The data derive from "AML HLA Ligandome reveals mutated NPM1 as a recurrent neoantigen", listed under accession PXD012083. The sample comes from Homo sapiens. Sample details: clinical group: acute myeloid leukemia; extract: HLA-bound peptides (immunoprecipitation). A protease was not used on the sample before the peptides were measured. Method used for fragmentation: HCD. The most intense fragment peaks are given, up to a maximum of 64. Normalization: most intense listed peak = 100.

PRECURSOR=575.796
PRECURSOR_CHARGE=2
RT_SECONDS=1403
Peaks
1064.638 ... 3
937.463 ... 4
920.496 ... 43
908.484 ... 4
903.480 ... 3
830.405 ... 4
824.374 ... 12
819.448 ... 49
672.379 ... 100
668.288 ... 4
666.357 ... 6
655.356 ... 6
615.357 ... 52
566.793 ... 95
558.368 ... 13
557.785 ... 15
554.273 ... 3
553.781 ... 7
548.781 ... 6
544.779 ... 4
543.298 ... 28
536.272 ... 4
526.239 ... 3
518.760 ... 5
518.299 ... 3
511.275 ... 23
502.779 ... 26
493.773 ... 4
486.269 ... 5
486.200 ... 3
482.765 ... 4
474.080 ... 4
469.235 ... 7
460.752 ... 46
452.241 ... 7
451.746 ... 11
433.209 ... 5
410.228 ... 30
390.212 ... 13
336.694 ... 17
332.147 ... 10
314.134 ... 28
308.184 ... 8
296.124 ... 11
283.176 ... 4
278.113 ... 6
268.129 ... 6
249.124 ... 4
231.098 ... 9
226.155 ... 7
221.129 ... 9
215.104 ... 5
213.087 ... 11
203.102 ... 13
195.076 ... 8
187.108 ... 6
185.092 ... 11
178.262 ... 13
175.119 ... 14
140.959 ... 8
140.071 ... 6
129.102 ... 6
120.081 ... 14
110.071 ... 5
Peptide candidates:
1) ETTFGPKSQR (prob. 99%)
Mods: none | Formula: C49H79N15O17 | Intensity explained: 70% | Cleavages seen: 7 of 9 | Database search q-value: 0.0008 | Source protein: Nucleolar GTP-binding protein 2 (GNL2, Q13823) | Position in protein: 141-150 | Neutral mass: 1149.577 Da
Peak labels: 672.38 y_6, 566.79 precursor-H2O^2, 615.36 y_5, 819.45 y_7, 460.75 y_8^2, 920.50 y_8, 410.23 y_7^2, 314.13 b_3-H2O, 511.28 y_9^2, 336.69 y_6^2, 175.12 y_1, 120.08 imm. F, 390.21 y_3, 203.10 a_2, 213.09 b_2-H2O, 451.75 y_8-H2O^2, 332.15 b_3, 221.13 int(TF-CO), 231.10 b_2, 308.18 y_5^2, 452.24 y_8-NH3^2, 226.16 int(PK), 655.36 y_6-NH3, 830.41 b_8-H2O, 249.12 int(TF), 283.18 int(GPK)